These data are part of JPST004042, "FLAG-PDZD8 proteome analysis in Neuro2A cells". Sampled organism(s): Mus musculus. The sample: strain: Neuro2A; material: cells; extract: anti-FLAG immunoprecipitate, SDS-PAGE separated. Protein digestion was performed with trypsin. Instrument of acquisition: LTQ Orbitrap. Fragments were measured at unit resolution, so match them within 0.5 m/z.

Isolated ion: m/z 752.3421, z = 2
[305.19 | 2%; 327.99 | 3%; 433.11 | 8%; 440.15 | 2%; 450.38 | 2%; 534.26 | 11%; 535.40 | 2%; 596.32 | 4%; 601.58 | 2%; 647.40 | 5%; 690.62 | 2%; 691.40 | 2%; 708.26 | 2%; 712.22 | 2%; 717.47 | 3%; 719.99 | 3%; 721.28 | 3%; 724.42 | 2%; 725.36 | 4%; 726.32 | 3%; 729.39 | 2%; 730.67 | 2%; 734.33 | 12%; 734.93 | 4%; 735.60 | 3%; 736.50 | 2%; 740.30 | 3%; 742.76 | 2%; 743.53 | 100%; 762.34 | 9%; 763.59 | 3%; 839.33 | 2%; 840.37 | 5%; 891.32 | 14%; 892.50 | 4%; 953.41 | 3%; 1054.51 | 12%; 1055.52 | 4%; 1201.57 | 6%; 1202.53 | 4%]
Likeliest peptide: QC[Propionamide]FYEDITQGTK
Match probability: 0.75
Not ruled out: another sequence or form (0.25)
Matched peaks:
- 305.19: y3+
- 433.11: b3-NH3+
- 534.26: y5+
- 535.40: y5+ iso1
- 596.32: b4-NH3+
- 647.40: y6+
- 725.36: b5-NH3+
- 726.32: b5-NH3+ iso1
- 743.53: parent-H2O++
- 762.34: y7+
- 839.33: b6-H2O+
- 840.37: b6-NH3+
- 891.32: y8+
- 892.50: y8+ iso1
- 953.41: b7-NH3+
- 1054.51: y9+
- 1055.52: y9+ iso1
- 1201.57: y10+
- 1202.53: y10+ iso1